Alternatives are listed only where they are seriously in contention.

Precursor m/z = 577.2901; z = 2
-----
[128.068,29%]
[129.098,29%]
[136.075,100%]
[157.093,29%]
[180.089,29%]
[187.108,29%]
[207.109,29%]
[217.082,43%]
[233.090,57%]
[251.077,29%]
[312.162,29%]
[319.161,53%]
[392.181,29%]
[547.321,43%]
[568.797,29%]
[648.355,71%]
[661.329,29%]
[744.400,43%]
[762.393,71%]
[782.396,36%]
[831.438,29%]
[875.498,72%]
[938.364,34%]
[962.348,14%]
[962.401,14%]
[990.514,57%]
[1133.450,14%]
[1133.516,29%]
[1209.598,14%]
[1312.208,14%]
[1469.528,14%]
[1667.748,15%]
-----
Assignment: YDLNTIEASK
Confidence: very weak
Could also be: YDILIGSTASN - very weak
Ions assigned under the best match: 648.355 y6; 762.393 y7 +N; 875.498 y8 +L; 990.514 y9 +D; 392.181 b3 +YDL; 744.400 y7-H2O; 136.075 immonium Y

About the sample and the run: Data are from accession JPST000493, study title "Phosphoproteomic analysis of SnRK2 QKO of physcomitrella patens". The study looks for phosphoproteins that act downstream of SnRK2 protein kinases in abscisic acid (ABA) signalling in the moss Physcomitrella patens. Phosphoproteomes of a SnRK2 quadruple knockout mutant were measured by label-free LC-MS/MS, presumably alongside wild type. The sample: organism: Physcomitrella patens. Proteins were digested with trypsin. Data were collected on TripleTOF 5600.